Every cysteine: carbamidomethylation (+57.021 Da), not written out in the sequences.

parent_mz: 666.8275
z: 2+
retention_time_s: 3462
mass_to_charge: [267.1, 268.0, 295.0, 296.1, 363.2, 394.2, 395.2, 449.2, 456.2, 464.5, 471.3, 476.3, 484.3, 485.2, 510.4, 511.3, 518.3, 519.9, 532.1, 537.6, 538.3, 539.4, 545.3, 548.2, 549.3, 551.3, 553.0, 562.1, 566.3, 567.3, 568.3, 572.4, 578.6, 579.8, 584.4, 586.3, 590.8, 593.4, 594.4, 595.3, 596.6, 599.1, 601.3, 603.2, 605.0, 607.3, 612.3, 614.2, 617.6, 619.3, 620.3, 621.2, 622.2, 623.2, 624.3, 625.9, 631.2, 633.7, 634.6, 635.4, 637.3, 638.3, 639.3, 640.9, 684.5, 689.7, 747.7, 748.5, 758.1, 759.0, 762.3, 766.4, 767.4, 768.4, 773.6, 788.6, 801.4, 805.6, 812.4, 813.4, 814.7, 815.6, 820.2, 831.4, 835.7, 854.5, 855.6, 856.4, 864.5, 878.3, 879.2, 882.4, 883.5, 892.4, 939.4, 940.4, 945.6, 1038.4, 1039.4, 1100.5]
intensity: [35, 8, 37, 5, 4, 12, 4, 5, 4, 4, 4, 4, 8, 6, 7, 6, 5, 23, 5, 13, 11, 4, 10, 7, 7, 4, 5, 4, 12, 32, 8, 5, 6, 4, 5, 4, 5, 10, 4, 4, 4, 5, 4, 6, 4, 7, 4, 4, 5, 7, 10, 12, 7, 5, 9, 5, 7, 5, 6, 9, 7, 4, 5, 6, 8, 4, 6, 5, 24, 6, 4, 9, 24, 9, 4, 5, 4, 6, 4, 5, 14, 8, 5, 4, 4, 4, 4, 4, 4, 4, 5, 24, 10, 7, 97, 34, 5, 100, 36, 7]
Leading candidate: FFVGDVTGFESK (confidence 99%)
PTMs: none
Molecular formula: C63H89N13O19
Measured neutral mass: 1331.640 Da
Residues whose order the peaks leave open: V6-T7, E10-K12
Annotation: a2 = 267.1 | b2 = 295.0 | y3 = 363.2 | b3 = 394.2 | b3 iso1 = 395.2 | y4 = 510.4 | y10 2+ = 519.9 | a5 = 538.3 | b5-H2O = 548.2 | b5 = 566.3 | y5 = 567.3 | y5 iso1 = 568.3 | y11 2+ = 593.4 | b7 = 766.4 | y7 = 767.4 | y7 iso1 = 768.4 | y8 = 882.4 | y8 iso1 = 883.5 | y9 = 939.4 | y9 iso1 = 940.4 | y10 = 1038.4 | y10 iso1 = 1039.4

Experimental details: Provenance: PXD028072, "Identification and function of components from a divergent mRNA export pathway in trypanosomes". The specimen is from Trypanosoma cruzi Dm28c. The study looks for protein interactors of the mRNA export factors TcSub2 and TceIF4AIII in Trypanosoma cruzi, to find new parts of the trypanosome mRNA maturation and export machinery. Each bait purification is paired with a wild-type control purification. The sample: strain: Dm28c; genotype: wild type. The peptides come from proteins digested with trypsin. The peptides were measured on LTQ Orbitrap XL ETD. Fragment masses are of low resolution, good to about 0.5 m/z.